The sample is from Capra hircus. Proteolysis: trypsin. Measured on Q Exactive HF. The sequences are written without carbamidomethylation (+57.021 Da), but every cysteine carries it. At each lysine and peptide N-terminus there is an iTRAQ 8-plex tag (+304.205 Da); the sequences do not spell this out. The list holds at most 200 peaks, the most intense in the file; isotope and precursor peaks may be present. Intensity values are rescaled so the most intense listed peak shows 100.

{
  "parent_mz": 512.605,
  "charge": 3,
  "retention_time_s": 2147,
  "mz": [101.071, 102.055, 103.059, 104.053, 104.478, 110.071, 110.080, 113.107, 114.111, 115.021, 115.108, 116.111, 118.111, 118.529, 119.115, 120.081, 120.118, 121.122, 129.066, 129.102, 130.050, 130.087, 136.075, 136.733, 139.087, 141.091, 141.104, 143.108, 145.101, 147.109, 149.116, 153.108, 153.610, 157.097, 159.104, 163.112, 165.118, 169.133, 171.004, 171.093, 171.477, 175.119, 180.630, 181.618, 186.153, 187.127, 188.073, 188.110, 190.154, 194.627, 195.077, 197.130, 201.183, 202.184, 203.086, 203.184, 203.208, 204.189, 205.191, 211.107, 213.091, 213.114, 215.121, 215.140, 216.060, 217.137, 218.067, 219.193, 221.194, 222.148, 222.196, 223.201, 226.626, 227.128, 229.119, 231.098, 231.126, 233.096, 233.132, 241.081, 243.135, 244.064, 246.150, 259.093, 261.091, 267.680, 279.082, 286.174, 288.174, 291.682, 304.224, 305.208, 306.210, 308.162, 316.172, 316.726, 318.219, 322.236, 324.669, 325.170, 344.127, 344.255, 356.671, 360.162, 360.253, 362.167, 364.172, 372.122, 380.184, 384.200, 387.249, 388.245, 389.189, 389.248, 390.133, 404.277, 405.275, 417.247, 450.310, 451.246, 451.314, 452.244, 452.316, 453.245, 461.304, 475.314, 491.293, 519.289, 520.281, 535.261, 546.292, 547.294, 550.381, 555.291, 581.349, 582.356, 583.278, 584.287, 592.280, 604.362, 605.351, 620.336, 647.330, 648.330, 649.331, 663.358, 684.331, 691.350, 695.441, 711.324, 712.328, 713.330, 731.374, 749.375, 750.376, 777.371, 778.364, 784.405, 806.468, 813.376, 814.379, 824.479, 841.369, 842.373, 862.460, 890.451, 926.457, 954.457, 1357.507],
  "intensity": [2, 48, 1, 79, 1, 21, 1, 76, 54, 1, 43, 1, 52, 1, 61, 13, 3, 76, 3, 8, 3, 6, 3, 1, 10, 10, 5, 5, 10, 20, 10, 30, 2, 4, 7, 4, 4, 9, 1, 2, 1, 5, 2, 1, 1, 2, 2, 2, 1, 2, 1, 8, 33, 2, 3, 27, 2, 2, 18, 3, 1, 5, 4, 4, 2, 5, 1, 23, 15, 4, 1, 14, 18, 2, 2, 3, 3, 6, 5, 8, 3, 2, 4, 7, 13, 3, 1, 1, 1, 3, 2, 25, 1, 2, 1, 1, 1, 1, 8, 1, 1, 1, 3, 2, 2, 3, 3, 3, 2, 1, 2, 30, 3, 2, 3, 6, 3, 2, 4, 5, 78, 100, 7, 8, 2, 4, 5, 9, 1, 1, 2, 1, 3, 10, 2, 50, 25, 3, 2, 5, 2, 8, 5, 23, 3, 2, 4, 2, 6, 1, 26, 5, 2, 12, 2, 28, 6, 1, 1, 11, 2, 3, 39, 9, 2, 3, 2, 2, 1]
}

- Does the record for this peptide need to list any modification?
  Yes; oxidation on M1.

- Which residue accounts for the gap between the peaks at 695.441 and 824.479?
  Spacing 129.038 -> glutamate (E), residue mass 129.043.

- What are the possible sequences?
  M[+15.9949]MEEIMK, 99%

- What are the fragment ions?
  102.055 imm E | 103.059 imm E M+1 | 104.053 imm M | 113.107 reporter ion | 114.111 reporter ion | 115.108 reporter ion | 116.111 reporter ion | 118.111 reporter ion | 119.115 reporter ion | 120.118 reporter ion | 121.122 reporter ion | 291.682 y2^2 | 305.208 whole tag | 306.210 whole tag M+1 | 372.122 MEE-18 internal | 390.133 MEE internal | 451.314 y1 | 452.244 b1 | 452.316 y1 M+1 | 453.245 b1 M+1 | 519.289 b2-64 | 555.291 a2 | 582.356 y2 | 583.278 b2 | 584.287 b2 M+1 | 648.330 b3-64 | 649.331 b3-64 M+1 | 684.331 a3 | 695.441 y3 | 712.328 b3 | 713.330 b3 M+1 | 777.371 b4-64 | 806.468 y4-18 | 813.376 a4 | 814.379 a4 M+1 | 824.479 y4 | 841.369 b4 | 842.373 b4 M+1 | 890.451 b5-64 | 926.457 a5 | 954.457 b5

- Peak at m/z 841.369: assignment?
  m/z 841.369 is assigned as b4, that is, the first 4 residues (MMEE), charge 1+.

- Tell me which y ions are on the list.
  y1, y2, y3 and y4.